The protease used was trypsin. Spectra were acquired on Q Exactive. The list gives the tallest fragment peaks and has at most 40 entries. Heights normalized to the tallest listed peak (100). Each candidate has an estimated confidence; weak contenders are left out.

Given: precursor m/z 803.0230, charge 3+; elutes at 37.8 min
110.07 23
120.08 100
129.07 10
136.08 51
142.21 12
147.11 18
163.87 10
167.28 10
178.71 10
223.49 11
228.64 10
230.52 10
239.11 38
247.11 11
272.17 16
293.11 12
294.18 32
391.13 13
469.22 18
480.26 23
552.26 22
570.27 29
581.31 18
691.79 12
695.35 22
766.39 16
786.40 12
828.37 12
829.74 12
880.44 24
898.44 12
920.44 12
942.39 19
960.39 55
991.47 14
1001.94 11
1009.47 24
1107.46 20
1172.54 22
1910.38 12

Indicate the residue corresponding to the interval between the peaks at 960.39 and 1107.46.
Difference 147.07, in line with phenylalanine (F) (residue mass 147.07).

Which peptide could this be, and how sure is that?
HTVMTMGSDFQYENANTWFK 0.99

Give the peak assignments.
147.11 -> y1, 294.18 -> y2, 480.26 -> y3, 581.31 -> y4, 695.35 -> y5, 766.39 -> y6, 880.44 -> y7, 1009.47 -> y8, 1172.54 -> y9, 239.11 -> b2, 469.22 -> b4, 570.27 -> b5, 960.39 -> b9, 1107.46 -> b10, 991.47 -> y8-18, 552.26 -> b5-18, 942.39 -> b9-18, 293.11 -> internal-YE, 391.13 -> internal-MGSD, 110.07 -> immonium H, 120.08 -> immonium F, 136.08 -> immonium Y

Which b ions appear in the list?
b2, b4, b5, b9 and b10.

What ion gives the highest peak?
The peak at m/z 120.08 is immonium F: the immonium ion of phenylalanine.